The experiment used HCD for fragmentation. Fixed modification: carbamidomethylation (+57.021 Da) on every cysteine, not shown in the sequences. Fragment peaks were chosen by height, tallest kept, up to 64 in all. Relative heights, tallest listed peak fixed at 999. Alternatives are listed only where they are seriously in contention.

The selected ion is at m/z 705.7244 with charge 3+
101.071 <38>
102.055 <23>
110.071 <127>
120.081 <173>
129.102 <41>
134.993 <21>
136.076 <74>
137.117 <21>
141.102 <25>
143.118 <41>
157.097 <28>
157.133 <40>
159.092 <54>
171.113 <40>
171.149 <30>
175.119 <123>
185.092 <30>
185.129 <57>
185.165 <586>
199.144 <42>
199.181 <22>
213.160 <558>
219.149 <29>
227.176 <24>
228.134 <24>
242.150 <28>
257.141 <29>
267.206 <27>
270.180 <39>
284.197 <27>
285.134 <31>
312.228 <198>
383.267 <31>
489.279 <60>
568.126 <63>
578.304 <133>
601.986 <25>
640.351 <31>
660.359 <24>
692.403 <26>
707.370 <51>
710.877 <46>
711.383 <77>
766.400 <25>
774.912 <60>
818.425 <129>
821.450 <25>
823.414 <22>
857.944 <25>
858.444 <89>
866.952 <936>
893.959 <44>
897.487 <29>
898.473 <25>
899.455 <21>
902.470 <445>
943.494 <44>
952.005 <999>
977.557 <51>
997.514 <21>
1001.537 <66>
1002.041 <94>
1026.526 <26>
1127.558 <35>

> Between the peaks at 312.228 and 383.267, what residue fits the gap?
The peaks are 71.039 apart, matching alanine (A) with residue mass 71.037.

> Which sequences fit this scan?
1) IVVAPSQTLNDREYQLLR [99%]

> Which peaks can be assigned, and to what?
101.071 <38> immonium Q
102.055 <23> immonium E
110.071 <127> ?
120.081 <173> ?
129.102 <41> ?
134.993 <21> ?
136.076 <74> immonium Y
137.117 <21> ?
141.102 <25> ?
143.118 <41> int(VA-CO)
157.097 <28> int(PS-CO)
157.133 <40> ?
159.092 <54> ?
171.113 <40> int(VA)
171.149 <30> int(VV-CO)
175.119 <123> y1
185.092 <30> int(PS)
185.129 <57> ?
185.165 <586> a2
199.144 <42> int(VV)
199.181 <22> int(LL-CO)
213.160 <558> b2
219.149 <29> ?
227.176 <24> int(LL)
228.134 <24> int(LN)
242.150 <28> int(QL)
257.141 <29> ?
267.206 <27> ?
270.180 <39> int(VVA)
284.197 <27> ?
285.134 <31> ?
312.228 <198> b3
383.267 <31> b4
489.279 <60> y7^2+
568.126 <63> ?
578.304 <133> ?
601.986 <25> y15^3+
640.351 <31> ?
660.359 <24> y10^2+
692.403 <26> y5
707.370 <51> ?
710.877 <46> y11^2+
711.383 <77> y11^2+ iso1
766.400 <25> y12-NH3^2+
774.912 <60> y12^2+
818.425 <129> y13^2+
821.450 <25> y6
823.414 <22> ?
857.944 <25> b15^2+
858.444 <89> y14-NH3^2+
866.952 <936> y14^2+
893.959 <44> y15-NH3^2+
897.487 <29> ?
898.473 <25> ?
899.455 <21> ?
902.470 <445> y15^2+
943.494 <44> y16-NH3^2+
952.005 <999> y16^2+
977.557 <51> y7
997.514 <21> ?
1001.537 <66> y17^2+
1002.041 <94> y17^2+ iso1
1026.526 <26> ?
1127.558 <35> ?